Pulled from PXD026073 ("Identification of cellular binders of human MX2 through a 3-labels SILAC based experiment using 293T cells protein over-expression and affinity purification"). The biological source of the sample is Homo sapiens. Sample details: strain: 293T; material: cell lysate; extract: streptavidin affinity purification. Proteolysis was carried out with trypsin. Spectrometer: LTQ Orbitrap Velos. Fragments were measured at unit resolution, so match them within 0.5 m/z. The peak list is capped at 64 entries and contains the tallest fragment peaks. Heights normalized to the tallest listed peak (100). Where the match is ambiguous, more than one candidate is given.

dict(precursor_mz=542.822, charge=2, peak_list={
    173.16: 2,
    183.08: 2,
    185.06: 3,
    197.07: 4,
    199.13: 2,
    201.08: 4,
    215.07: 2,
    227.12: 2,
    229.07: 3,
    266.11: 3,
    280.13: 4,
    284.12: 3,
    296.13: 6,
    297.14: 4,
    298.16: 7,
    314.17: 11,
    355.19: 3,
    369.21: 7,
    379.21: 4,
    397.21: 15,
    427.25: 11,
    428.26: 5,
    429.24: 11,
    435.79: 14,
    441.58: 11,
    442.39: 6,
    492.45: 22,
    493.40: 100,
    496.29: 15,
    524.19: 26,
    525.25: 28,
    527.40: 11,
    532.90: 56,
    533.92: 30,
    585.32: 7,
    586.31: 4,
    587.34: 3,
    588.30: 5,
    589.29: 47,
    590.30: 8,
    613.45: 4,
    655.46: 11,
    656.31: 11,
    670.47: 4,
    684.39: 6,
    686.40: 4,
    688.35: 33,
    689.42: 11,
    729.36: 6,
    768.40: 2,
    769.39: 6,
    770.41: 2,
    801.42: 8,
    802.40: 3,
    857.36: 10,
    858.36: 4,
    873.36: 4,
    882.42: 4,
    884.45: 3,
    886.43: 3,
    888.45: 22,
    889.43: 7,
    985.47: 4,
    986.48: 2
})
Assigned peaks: y_1 (185.06) | y_2 (298.16) | y_5 (589.29) | y_6 (688.35) | y_7 (801.42) | y_8 (888.45) | y_9 (985.47) | y_9²⁺ (493.40) | b_2 (197.07) | b_3 (284.12) | b_4 (397.21) | b_5 (496.29) | y_2-H2O (280.13) | y_3-H2O (427.25) | y_8-H2O²⁺ (435.79) | b_3-H2O (266.11) | b_4-H2O (379.21) | b_8-H2O (769.39) | b_9-H2O (882.42) | a_4 (369.21) | y_5 iso1 (590.30) | y_6 iso1 (689.42) | y_7 iso1 (802.40) | y_8 iso1 (889.43) | y_9 iso1 (986.48)
Best candidate: VPSLVGSFIR[Label:13C(6)15N(4)] (99%)
Modifications: a heavy SILAC label on R10 | Formula: C44[13C]6H83N9[15N]4O13 | Theoretical neutral mass: 1083.6316 Da | Share of listed intensity explained: 51% | Bond coverage: 7 of 9 | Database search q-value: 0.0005 | Protein's organism: Homo sapiens | Residues whose order the peaks leave open: G6-F8